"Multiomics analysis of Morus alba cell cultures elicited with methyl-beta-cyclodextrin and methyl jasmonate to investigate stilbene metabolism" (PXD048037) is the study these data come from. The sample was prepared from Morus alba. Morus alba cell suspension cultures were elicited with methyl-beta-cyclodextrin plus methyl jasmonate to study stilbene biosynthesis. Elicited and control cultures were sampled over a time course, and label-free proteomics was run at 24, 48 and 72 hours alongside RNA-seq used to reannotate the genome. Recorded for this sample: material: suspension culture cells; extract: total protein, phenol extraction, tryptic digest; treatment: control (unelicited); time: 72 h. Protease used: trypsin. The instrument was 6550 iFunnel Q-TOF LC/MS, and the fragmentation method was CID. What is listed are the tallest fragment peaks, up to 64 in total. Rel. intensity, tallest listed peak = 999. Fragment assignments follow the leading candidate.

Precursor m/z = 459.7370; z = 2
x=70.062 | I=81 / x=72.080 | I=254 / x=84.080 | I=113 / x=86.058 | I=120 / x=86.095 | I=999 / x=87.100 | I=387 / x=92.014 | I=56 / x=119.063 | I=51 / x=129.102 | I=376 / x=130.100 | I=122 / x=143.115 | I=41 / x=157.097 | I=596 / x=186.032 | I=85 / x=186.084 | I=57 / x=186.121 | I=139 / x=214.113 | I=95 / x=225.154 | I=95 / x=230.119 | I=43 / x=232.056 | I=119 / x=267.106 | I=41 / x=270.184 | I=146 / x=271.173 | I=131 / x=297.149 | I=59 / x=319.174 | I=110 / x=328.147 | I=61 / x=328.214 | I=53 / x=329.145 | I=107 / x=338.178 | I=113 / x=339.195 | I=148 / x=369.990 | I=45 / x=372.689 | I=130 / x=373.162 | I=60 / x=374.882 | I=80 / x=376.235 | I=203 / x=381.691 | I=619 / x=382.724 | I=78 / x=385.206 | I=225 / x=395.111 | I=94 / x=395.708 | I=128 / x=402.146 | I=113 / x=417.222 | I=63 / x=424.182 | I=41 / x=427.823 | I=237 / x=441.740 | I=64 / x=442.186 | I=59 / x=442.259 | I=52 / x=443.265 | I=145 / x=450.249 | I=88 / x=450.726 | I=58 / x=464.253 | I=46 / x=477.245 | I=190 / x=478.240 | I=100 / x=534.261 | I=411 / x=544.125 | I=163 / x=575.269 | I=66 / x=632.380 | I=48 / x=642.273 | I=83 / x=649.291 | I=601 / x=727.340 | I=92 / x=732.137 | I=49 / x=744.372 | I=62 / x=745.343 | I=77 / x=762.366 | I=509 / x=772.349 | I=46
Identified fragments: [(319.174, "y(3)"), (477.245, "y(5)"), (534.261, "y(6)"), (649.291, "y(7)"), (762.366, "y(8)"), (381.691, "y(8)(2+)"), (157.097, "b(2)"), (270.184, "b(3)"), (385.206, "b(4)"), (230.119, "y(5)-18(2+)"), (744.372, "y(8)-18"), (745.343, "y(8)-17"), (372.689, "y(8)-18(2+)"), (129.102, "a(2)"), (450.726, "prec-18(2+)"), (72.080, "imm V"), (86.095, "imm L/I")]
Putative peptide: GVLDGSASGR
Conf.: firm, 98%
Mods: none
Error: +3.0 ppm
Intensity explained: 54%
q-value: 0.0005
Residues the ladder does not order: G1-V2, S6-A7, S8-R10